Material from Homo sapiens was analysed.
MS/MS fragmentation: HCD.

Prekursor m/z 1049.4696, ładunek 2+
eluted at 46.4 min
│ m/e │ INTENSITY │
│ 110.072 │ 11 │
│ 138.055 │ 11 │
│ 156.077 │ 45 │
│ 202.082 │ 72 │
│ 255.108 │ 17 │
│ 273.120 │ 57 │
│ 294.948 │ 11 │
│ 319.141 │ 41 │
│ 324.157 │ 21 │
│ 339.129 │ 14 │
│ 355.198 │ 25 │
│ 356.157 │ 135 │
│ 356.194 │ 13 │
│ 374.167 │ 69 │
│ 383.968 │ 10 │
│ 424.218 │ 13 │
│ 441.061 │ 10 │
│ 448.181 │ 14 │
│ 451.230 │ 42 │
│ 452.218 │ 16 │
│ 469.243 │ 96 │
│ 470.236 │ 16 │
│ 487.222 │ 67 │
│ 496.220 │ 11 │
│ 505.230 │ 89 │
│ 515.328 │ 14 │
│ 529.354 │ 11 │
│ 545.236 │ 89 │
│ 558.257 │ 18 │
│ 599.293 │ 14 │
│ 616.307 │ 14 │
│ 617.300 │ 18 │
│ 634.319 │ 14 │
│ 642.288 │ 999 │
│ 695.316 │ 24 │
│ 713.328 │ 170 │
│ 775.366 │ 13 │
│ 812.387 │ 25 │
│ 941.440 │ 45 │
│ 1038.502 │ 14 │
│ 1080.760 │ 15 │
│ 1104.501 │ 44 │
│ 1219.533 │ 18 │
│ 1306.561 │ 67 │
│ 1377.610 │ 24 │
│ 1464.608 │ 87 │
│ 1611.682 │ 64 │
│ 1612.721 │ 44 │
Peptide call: NSATLFSASDYEVAPPEYH
Est. probability: 99%
Mods: none; Precursor mass error: -3.8 ppm; Share of listed intensity explained: 82%; Cleavages seen: 17 of 18; Protein: Mortality factor 4-like protein 1 (MORF4L1, Q9UBU8); Residues: 340-358; Organism: Homo sapiens; Neutral mass: 2096.925 Da; Stretches of unproven order: N1-S2
Assignments: [(642.288, "y5"), (713.328, "y6"), (356.157, "b4-H2O"), (469.243, "b5-H2O"), (545.236, "y4"), (202.082, "b2"), (374.167, "b4"), (1306.561, "y11"), (487.222, "internal PPEY"), (1611.682, "y14"), (273.120, "b3"), (941.440, "y8"), (156.077, "y1"), (1104.501, "y9"), (319.141, "y2"), (812.387, "y7"), (695.316, "y6-H2O"), (1377.610, "y12"), (324.157, "internal PPE"), (617.300, "b6-NH3"), (1219.533, "y10"), (255.108, "b3-H2O"), (634.319, "b6"), (448.181, "y3"), (616.307, "b6-H2O"), (775.366, "b8-NH3"), (110.072, "imm H")]